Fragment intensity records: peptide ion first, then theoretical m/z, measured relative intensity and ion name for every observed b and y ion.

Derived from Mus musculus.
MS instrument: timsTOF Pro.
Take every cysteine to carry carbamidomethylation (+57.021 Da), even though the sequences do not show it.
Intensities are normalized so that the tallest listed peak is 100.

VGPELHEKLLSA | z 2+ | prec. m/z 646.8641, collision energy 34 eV
383.193	55.86 <b(4)>
403.255	35.64 <y(4)>
496.277	14.37 <b(5)>
531.350	40.43 <y(5)>
633.336	50.00 <b(6)>
660.393	85.11 <y(6)>
762.378	15.43 <b(7)>
797.452	100.00 <y(7)>
890.473	46.80 <b(8)>
910.536	19.68 <y(8)>
1003.557	21.81 <b(9)>
1039.578	24.46 <y(9)>

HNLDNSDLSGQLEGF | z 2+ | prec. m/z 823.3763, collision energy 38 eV
365.193	98.88 <b(3)>
465.234	31.81 <y(4)>
480.220	37.50 <b(4)>
594.263	60.21 <b(5)>
681.295	34.08 <b(6)>
737.346	55.66 <y(7)>
796.322	51.12 <b(7)>
850.430	22.73 <y(8)>
909.406	68.16 <b(8)>
996.438	52.29 <b(9)>
1052.490	43.19 <y(10)>
1053.460	100.00 <b(10)>

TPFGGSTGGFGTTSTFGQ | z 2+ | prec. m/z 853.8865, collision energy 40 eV
351.166	87.21 <y(3)>
452.214	100.00 <y(4)>
539.246	27.91 <y(5)>
640.294	45.34 <y(6)>
648.299	81.40 <b(7)>
705.320	73.24 <b(8)>
741.341	66.26 <y(7)>
762.342	51.17 <b(9)>
909.410	68.60 <b(10)>
966.432	41.87 <b(11)>
1067.479	27.91 <b(12)>

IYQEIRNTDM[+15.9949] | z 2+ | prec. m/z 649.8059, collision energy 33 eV
382.128	32.64 <y(3)>
405.213	21.58 <b(3)>
534.256	34.20 <b(4)>
647.340	10.53 <b(5)>
652.272	26.32 <y(5)>
765.356	36.30 <y(6)>
803.441	32.64 <b(6)>
894.399	66.31 <y(7)>
917.484	10.53 <b(7)>
1018.532	20.00 <b(8)>
1022.457	100.00 <y(8)>

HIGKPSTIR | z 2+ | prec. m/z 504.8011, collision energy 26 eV
308.172	34.23 <b(3)>
436.267	49.00 <b(4)>
476.283	33.54 <y(4)>
573.336	93.31 <y(5)>
701.430	35.57 <y(6)>
758.452	100.00 <y(7)>
834.483	33.54 <b(8)>
871.536	42.94 <y(8)>

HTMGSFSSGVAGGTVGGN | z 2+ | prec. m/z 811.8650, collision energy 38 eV
346.172	53.76 <y(4)>
447.220	68.85 <y(5)>
504.241	59.42 <y(6)>
514.208	83.98 <b(5)>
561.263	26.42 <y(7)>
632.300	87.74 <y(8)>
661.276	74.51 <b(6)>
731.368	44.34 <y(9)>
748.308	60.40 <b(7)>
788.390	55.66 <y(10)>
835.340	36.79 <b(8)>
892.362	40.58 <b(9)>
962.454	41.50 <y(12)>
991.430	100.00 <b(10)>
1062.467	37.74 <b(11)>

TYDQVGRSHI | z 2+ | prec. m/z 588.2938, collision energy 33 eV
380.145	57.52 <b(3)>
508.204	75.00 <b(4)>
569.315	25.83 <y(5)>
607.272	35.84 <b(5)>
668.384	32.50 <y(6)>
796.442	16.66 <y(7)>
820.395	20.84 <b(7)>
907.427	69.19 <b(8)>
911.469	100.00 <y(8)>
1044.486	8.33 <b(9)>
1074.533	41.67 <y(9)>

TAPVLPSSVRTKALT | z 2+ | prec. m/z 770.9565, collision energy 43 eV
369.213	29.37 <b(4)>
482.297	26.29 <b(5)>
533.329	38.13 <y(5)>
579.350	24.23 <b(6)>
689.430	24.74 <y(6)>
753.414	37.11 <b(8)>
788.499	43.82 <y(7)>
852.483	13.40 <b(9)>
875.531	18.55 <y(8)>
962.563	11.85 <y(9)>
1059.616	100.00 <y(10)>

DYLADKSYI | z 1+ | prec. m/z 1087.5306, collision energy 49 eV
295.165	5.59 <y(2)>
392.182	24.22 <b(3)>
463.219	36.65 <b(4)>
510.292	25.46 <y(4)>
578.246	100.00 <b(5)>
625.319	12.42 <y(5)>
696.356	22.36 <y(6)>
706.341	50.29 <b(6)>
793.373	57.76 <b(7)>
809.440	13.66 <y(7)>
956.436	29.81 <b(8)>
972.504	40.38 <y(8)>

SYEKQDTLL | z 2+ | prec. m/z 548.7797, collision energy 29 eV
380.145	58.84 <b(3)>
508.240	36.77 <b(4)>
636.299	52.20 <b(5)>
717.414	33.08 <y(6)>
751.326	57.37 <b(6)>
846.457	29.42 <y(7)>
852.373	100.00 <b(7)>
965.457	18.38 <b(8)>

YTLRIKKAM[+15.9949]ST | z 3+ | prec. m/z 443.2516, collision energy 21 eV
354.133	9.01 <y(3)>
388.245	11.80 <b(6) 2+>
425.170	8.20 <y(4)>
452.292	8.20 <b(7) 2+>
475.776	24.43 <y(8) 2+>
532.318	100.00 <y(9) 2+>
534.303	12.13 <b(4)>
553.265	11.31 <y(5)>
561.329	9.18 <b(9) 2+>
582.842	37.70 <y(10) 2+>
604.845	16.88 <b(10) 2+>
647.388	7.54 <b(5)>
681.360	10.33 <y(6)>
775.482	8.03 <b(6)>
794.444	6.72 <y(7)>
950.545	7.54 <y(8)>

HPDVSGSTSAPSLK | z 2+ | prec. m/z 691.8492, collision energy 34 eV
347.229	40.58 <y(3)>
444.282	78.27 <y(4)>
515.319	46.39 <y(5)>
536.246	66.65 <b(5)>
602.351	78.27 <y(6)>
790.430	62.30 <y(8)>
868.380	100.00 <b(9)>
934.484	55.08 <y(10)>
939.417	69.58 <b(10)>
1033.552	91.31 <y(11)>

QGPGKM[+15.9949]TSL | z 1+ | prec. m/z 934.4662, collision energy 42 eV
468.257	59.81 <b(5)>
652.333	100.00 <y(6)>
749.386	51.95 <y(7)>
803.372	68.60 <b(8)>
806.408	67.63 <y(8)>